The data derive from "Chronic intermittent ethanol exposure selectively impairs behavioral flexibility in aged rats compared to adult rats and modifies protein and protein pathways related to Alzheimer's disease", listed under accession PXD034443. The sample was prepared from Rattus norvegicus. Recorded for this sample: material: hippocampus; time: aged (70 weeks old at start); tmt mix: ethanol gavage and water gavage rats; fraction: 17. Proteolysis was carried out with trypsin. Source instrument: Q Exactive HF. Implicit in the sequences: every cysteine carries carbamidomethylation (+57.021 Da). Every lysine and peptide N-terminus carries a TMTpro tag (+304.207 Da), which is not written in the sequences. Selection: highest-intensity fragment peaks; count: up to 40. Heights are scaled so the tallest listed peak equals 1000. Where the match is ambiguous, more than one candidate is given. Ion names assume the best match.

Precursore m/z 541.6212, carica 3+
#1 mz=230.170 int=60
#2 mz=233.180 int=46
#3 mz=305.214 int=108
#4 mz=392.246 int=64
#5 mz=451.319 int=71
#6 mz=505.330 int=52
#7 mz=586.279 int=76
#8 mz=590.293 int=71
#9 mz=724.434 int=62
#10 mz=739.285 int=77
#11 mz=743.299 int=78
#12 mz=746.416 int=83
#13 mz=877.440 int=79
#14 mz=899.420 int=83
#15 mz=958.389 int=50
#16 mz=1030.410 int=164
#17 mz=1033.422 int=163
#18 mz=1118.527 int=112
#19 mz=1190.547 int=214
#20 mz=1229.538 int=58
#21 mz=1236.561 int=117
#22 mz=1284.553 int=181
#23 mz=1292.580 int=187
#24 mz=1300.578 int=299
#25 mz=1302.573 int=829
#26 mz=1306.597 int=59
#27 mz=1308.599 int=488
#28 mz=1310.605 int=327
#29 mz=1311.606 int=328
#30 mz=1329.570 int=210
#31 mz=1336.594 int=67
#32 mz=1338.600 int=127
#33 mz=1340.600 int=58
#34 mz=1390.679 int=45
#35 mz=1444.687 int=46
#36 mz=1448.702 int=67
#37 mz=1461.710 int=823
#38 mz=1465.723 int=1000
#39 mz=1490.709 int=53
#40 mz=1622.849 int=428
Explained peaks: 451.319 (y1 +K), 724.434 (y3 +IC), 1118.527 (y6 +PCD(+21.98)), 392.246 (b1 +S), 505.330 (b2 +L), 899.420 (b5 +PCD(+21.98)), 1622.849 (prec), 305.214 (whole tag)
Peptide call: SLPCDICK + a sodium ion in place of a proton (+21.982 Da) (site open), possible, 40%
Neutral mass: 1621.842 Da